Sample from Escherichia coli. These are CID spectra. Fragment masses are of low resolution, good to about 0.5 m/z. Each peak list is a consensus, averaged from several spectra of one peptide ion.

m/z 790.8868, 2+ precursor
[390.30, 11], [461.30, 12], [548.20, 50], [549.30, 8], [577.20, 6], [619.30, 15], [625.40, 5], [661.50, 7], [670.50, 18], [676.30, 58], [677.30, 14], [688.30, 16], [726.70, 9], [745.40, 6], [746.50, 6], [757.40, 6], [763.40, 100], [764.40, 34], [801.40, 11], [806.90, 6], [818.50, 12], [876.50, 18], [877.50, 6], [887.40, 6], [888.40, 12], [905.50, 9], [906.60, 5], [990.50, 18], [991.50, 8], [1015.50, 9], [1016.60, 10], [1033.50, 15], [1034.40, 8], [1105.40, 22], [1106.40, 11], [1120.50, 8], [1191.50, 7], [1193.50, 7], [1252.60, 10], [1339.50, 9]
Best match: GAISFDNLSGASASQR (0.99)
Mods: none
Elemental formula: C65H105N21O25
Calculated monoisotopic mass: 1579.7590 Da
Matched intensity: 88%
Residues whose order the peaks leave open: G1-I3, S14-R16
Peak identities:
m/z 390.30: y3
m/z 461.30: y4
m/z 548.20: y5
m/z 549.30: y5 M+1
m/z 619.30: y6
m/z 661.50: y13-H2O++
m/z 670.50: y13++
m/z 676.30: y7
m/z 688.30: b7-NH3
m/z 745.40: y8-H2O
m/z 763.40: y8
m/z 764.40: y8 M+1
m/z 801.40: b8-NH3
m/z 818.50: b8
m/z 876.50: y9
m/z 887.40: b9-H2O
m/z 888.40: b9-NH3
m/z 905.50: b9
m/z 906.60: b9 M+1
m/z 990.50: y10
m/z 991.50: y10 M+1
m/z 1015.50: b11-H2O
m/z 1033.50: b11
m/z 1034.40: b11 M+1
m/z 1105.40: y11
m/z 1106.40: y11 M+1
m/z 1120.50: b12
m/z 1191.50: b13
m/z 1252.60: y12
m/z 1339.50: y13